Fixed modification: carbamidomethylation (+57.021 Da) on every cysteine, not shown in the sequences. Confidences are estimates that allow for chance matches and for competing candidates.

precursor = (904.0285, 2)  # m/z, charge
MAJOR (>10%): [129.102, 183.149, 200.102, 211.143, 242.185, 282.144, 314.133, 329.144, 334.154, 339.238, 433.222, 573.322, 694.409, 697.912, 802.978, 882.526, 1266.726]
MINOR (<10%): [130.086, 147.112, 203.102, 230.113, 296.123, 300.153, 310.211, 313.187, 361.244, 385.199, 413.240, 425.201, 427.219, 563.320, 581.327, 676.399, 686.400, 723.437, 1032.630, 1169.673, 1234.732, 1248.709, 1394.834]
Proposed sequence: TTPLKPSSLPVIPDTIK [0.99]
Mods: none | Elemental formula: C83H143N19O25 | Explained intensity: 71% | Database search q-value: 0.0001 | Protein: E3 ubiquitin-protein ligase HUWE1 (Huwe1, Q7TMY8) | Protein positions: 1927-1943 | Organism: Mus musculus | Neutral mass: 1806.042 Da
Fragment ions:
129.102 y1-H2O
130.086 y1-NH3
147.112 y1
203.102 b2
242.185 y2-H2O
282.144 b3-H2O
296.123 internal PDT-H2O
300.153 b3
310.211 internal LPV
313.187 internal KPS
314.133 internal PDT
339.238 internal PLK
361.244 y3
413.240 b4
427.219 internal IPDT
573.322 y5
581.327 internal PSSLPV
686.400 y6
697.912 y13^2+
802.978 y15^2+
882.526 y8
1169.673 y11
1234.732 b12
1248.709 y12-H2O
1266.726 y12
1394.834 y13

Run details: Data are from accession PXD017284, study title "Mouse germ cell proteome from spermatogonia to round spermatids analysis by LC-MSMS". The biological material was derived from Mus musculus. Cleavage enzyme: trypsin. Acquisition details: instrument Q Exactive HF, fragmentation HCD.